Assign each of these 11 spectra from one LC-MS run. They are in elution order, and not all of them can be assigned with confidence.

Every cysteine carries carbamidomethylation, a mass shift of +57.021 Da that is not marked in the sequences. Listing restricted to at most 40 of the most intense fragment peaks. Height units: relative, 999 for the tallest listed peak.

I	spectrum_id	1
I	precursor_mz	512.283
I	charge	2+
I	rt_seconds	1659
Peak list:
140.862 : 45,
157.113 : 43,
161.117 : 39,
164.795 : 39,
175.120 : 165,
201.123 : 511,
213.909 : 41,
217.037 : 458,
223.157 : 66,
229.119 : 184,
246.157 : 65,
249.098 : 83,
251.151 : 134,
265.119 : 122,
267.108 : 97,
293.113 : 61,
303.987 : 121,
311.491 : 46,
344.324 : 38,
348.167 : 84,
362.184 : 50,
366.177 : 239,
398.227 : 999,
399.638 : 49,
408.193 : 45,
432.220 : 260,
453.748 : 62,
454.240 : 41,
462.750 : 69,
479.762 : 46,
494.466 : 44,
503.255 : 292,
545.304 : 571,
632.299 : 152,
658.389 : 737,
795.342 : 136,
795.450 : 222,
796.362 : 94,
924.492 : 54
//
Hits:
- VEHLIQER (confidence 99%)
Monoisotopic mass: 1022.5509 Da; Protein: Creatine kinase S-type, mitochondrial (ckmt2a, A0A2R9YJH5); Organism: Danio rerio; Peptide ends: one end was not made by the enzyme
Peak labels:
| m/z | ion |
|---|---|
| 175.120 | y1 |
| 201.123 | a2 |
| 223.157 | int HL-CO |
| 229.119 | b2 |
| 249.098 | int EH-H2O |
| 251.151 | int HL |
| 267.108 | int EH |
| 348.167 | b3-H2O |
| 366.177 | b3 |
| 398.227 | y6^2 |
| 432.220 | y3 |
| 453.748 | y7-H2O^2 |
| 454.240 | y7-NH3^2 |
| 462.750 | y7^2 |
| 545.304 | y4 |
| 658.389 | y5 |
| 795.450 | y6 |
| 924.492 | y7 |

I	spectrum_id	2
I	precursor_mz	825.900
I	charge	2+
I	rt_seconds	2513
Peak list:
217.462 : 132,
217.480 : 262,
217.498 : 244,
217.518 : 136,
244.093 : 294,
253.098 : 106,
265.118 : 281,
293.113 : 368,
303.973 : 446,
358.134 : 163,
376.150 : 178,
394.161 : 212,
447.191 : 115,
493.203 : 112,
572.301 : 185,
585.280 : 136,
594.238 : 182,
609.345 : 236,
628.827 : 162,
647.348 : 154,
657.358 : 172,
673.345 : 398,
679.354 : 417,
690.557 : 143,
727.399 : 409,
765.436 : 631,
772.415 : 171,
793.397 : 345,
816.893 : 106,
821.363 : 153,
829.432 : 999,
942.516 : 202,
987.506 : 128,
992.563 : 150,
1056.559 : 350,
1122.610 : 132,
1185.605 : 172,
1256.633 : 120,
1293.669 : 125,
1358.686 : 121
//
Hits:
- YETAENLGVTHM[+15.9949]LR at M+1 (confidence 99%)
Monoisotopic mass: 1648.7879 Da; Protein: Ubiquinol-cytochrome c reductase core protein 2a (uqcrc2a, F1QJE0); Organism: Danio rerio
Peak labels:
| m/z | ion |
|---|---|
| 244.093 | int EN |
| 265.118 | a2 |
| 293.113 | b2 |
| 376.150 | b3-H2O |
| 394.161 | b3 |
| 447.191 | b4-H2O |
| 572.301 | y4 |
| 594.238 | b5 |
| 609.345 | y5-CH4SO |
| 628.827 | y11^2 |
| 647.348 | y12-CH4SO^2 |
| 673.345 | y5 |
| 679.354 | y12^2 |
| 765.436 | y7-CH4SO |
| 772.415 | y6 |
| 793.397 | prec-CH4SO^2 |
| 816.893 | prec-NH3^2 |
| 821.363 | b7 |
| 829.432 | y7 |
| 942.516 | y8 |
| 992.563 | y9-CH4SO |
| 1056.559 | y9 |
| 1185.605 | y10 |
| 1256.633 | y11 |

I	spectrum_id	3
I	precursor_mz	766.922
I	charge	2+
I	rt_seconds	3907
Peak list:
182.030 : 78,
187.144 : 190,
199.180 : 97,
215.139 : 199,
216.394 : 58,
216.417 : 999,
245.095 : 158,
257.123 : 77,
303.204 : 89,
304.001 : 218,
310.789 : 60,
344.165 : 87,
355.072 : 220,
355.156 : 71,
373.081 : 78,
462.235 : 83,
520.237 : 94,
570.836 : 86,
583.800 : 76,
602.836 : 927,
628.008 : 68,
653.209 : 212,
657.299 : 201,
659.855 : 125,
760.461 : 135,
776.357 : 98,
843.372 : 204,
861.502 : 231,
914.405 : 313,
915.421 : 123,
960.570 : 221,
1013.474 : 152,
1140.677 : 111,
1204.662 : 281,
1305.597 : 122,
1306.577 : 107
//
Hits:
- TLNPM[+15.9949]VTGTSVLGVK (confidence 90%)
Monoisotopic mass: 1531.8280 Da; Protein: Proteasome subunit beta (psmb4, A8E7N8); Organism: Danio rerio; Peptide ends: one end was not made by the enzyme
Peak labels:
| m/z | ion |
|---|---|
| 187.144 | a2 |
| 215.139 | b2 |
| 303.204 | y3 |
| 344.165 | int PM[+15.9949]V |
| 570.836 | y12-CH4SO^2 |
| 602.836 | y12^2 |
| 659.855 | y13^2 |
| 760.461 | y8 |
| 861.502 | y9 |
| 960.570 | y10 |
| 1204.662 | y12 |

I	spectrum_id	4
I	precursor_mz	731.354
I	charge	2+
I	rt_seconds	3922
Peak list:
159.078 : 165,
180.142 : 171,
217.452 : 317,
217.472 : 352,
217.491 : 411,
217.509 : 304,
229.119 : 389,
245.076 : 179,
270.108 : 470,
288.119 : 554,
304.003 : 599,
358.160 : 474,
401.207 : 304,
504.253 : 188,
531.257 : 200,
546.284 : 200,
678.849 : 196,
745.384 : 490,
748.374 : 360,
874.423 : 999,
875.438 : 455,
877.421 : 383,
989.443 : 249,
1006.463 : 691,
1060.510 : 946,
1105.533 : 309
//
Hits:
- ASELWEAQEELR at M+1 (confidence 99%)
Monoisotopic mass: 1459.6943 Da; Protein: Uncharacterized protein ccdc136b isoform X1 (ccdc136b, A0A8M2BBU7); Organism: Danio rerio
Peak labels:
| m/z | ion |
|---|---|
| 159.078 | b2 |
| 270.108 | b3-H2O |
| 288.119 | b3 |
| 401.207 | b4 |
| 546.284 | y4 |
| 745.384 | y6 |
| 874.423 | y7 |
| 1060.510 | y8 |

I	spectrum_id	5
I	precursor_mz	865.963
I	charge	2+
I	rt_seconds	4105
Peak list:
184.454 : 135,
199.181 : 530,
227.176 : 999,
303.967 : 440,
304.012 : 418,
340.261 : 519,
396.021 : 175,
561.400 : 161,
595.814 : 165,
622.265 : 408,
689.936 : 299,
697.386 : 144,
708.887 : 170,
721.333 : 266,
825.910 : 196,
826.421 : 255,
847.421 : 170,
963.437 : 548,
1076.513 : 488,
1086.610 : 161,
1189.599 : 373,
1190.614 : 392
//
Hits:
- LIEANLLQCKPM[+15.9949]QR at M+1 (confidence 45%)
Peak labels:
| m/z | ion |
|---|---|
| 199.181 | a2 |
| 227.176 | b2 |
| 963.437 | y7 |
| 1076.513 | y8 |
| 1189.599 | y9 |

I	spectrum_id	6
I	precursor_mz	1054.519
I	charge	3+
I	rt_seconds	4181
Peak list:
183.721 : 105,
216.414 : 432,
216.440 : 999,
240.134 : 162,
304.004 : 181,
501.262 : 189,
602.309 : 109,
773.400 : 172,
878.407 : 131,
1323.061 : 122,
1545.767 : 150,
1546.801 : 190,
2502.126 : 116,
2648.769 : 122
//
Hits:
- FVQM[+15.9949]LNEPEAEAPAAPQTNYIQVTPQEK at M+2 (confidence 60%)
Peak labels:
| m/z | ion |
|---|---|
| 240.134 | int APA |
| 501.262 | y4 |
| 602.309 | y5 |
| 773.400 | y13^2 |
| 878.407 | b7 |
| 1545.767 | y13 |

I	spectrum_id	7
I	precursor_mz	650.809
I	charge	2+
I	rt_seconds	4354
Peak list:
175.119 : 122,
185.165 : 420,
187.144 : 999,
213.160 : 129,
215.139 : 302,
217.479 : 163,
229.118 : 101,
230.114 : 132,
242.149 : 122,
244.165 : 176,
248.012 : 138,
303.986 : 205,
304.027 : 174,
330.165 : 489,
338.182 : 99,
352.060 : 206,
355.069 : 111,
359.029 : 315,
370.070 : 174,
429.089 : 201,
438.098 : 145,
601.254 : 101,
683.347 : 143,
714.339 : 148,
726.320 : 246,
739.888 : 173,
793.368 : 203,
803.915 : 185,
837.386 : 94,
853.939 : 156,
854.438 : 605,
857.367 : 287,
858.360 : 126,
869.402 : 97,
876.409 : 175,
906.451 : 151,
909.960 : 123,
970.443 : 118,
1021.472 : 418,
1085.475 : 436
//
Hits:
- TLDLMQM[+15.9949]EFR at M+1 (confidence 95%)
Monoisotopic mass: 1298.5999 Da; Protein: Peripherin-2 (prph2a, Q66HW7); Organism: Danio rerio
Peak labels:
| m/z | ion |
|---|---|
| 175.119 | y1 |
| 187.144 | a2 |
| 215.139 | b2 |
| 330.165 | b3 |
| 726.320 | y5 |
| 793.368 | y6-CH4SO |
| 857.367 | y6 |
| 906.451 | y7-CH4SO |
| 970.443 | y7 |
| 1021.472 | y8-CH4SO |
| 1085.475 | y8 |

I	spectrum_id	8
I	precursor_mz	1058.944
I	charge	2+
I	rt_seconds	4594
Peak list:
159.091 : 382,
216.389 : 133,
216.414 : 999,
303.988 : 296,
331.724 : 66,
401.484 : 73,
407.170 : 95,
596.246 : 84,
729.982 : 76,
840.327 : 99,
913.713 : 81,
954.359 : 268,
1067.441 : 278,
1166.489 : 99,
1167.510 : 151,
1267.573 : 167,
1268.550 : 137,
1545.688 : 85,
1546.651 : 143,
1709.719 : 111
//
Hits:
- GYWYDYTVINEDCSSSR at M+2 (confidence 90%)
Monoisotopic mass: 2113.8687 Da; Protein: Retinal guanylyl cyclase 1 isoform X1 (gucy2d, A0AC58JH69); Organism: Danio rerio
Peak labels:
| m/z | ion |
|---|---|
| 159.091 | imm(W) |
| 407.170 | b3 |
| 596.246 | y5 |
| 840.327 | y7 |
| 954.359 | y8 |
| 1067.441 | y9 |
| 1166.489 | y10 |
| 1267.573 | y11 |

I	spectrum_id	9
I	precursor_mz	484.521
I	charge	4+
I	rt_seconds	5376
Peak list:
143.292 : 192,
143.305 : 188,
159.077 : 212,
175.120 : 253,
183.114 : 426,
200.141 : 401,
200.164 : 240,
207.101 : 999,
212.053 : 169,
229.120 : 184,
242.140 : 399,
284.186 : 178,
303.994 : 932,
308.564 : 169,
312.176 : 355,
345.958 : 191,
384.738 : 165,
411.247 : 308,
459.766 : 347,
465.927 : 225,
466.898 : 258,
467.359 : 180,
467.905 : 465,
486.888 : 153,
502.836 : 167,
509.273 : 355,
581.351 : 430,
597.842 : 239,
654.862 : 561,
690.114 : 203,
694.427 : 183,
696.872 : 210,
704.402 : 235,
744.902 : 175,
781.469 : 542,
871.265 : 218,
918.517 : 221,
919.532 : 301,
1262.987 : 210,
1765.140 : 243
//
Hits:
- QVLDAVNYLHSLGIVHR at M+1 (confidence 99%)
Monoisotopic mass: 1933.0534 Da; Protein: Calcium/calmodulin-dependent protein kinase 1Db (camk1db, B5MF72); Organism: Danio rerio
Peak labels:
| m/z | ion |
|---|---|
| 175.120 | y1 |
| 200.141 | a2 |
| 312.176 | y2 |
| 411.247 | y3 |
| 459.766 | y8^2 |
| 509.273 | b5-H2O |
| 581.351 | y5 |
| 597.842 | y10^2 |
| 654.862 | y11^2 |
| 694.427 | y6 |
| 696.872 | b13-H2O^2 |
| 704.402 | y12^2 |
| 781.469 | y7 |
| 918.517 | y8 |

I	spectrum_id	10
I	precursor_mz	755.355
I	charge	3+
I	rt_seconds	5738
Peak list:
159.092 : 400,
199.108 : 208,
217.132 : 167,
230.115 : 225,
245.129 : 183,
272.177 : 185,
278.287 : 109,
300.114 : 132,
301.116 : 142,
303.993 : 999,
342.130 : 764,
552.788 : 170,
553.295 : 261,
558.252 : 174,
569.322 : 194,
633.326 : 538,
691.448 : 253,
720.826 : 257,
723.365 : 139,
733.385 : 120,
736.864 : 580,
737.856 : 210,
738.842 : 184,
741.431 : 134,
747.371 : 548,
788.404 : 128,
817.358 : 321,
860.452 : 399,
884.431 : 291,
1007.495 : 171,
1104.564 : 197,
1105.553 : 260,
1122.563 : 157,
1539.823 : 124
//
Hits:
- WIEECVPEDPFLNPELM[+15.9949]K at M+2 (confidence 90%)
Monoisotopic mass: 2261.0384 Da; Protein: Guanine nucleotide-binding protein subunit gamma (gng13b, Q6DH00); Organism: Danio rerio
Peak labels:
| m/z | ion |
|---|---|
| 159.092 | imm(W) |
| 272.177 | a2 |
| 342.130 | int PED |
| 552.788 | y9^2 |
| 553.295 | y9^2 iso1 |
| 558.252 | b4 |
| 633.326 | y5 |
| 723.365 | y12^2 |
| 747.371 | y6 |
| 817.358 | b6 |
| 860.452 | y7 |
| 1104.564 | y9 |

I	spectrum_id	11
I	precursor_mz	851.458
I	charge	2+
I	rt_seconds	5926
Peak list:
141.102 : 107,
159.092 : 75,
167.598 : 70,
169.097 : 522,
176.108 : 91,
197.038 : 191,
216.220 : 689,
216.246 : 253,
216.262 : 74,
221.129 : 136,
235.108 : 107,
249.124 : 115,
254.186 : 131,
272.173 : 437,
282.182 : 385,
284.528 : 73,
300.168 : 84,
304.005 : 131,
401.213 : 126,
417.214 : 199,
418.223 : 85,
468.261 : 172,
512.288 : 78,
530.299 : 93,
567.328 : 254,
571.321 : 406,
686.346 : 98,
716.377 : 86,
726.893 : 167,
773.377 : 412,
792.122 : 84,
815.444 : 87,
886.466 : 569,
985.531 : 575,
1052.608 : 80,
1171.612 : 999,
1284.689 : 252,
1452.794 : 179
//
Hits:
- FTPAIWVISDGIEPR at M+1 (confidence 99%)
Monoisotopic mass: 1699.8934 Da; Protein: Uncharacterized protein (LOC108180196, A0AC58I3Y3); Organism: Danio rerio
Peak labels:
| m/z | ion |
|---|---|
| 141.102 | int PA-CO |
| 159.092 | imm(W) |
| 169.097 | int PA |
| 221.129 | a2 |
| 249.124 | b2 |
| 272.173 | y2 |
| 282.182 | int PAI |
| 401.213 | y3 |
| 417.214 | b4 |
| 468.261 | int PAIW |
| 512.288 | b5-H2O |
| 530.299 | b5 |
| 567.328 | int PAIWV |
| 571.321 | y5 |
| 686.346 | y6 |
| 716.377 | b6 |
| 726.893 | y13^2 |
| 773.377 | y7 |
| 815.444 | b7 |
| 886.466 | y8 |
| 985.531 | y9 |
| 1171.612 | y10 |
| 1284.689 | y11 |
| 1452.794 | y13 |

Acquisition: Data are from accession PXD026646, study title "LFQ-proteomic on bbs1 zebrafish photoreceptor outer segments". The sample is from Danio rerio. Recorded for this sample: material: photoreceptor outer segments (retina); genotype: wild type sibling; time: adult, 5 months; extract: sucrose gradient enriched outer segments. The peptides come from proteins digested with trypsin. Mass spectrometer Q Exactive HF, fragmentation HCD.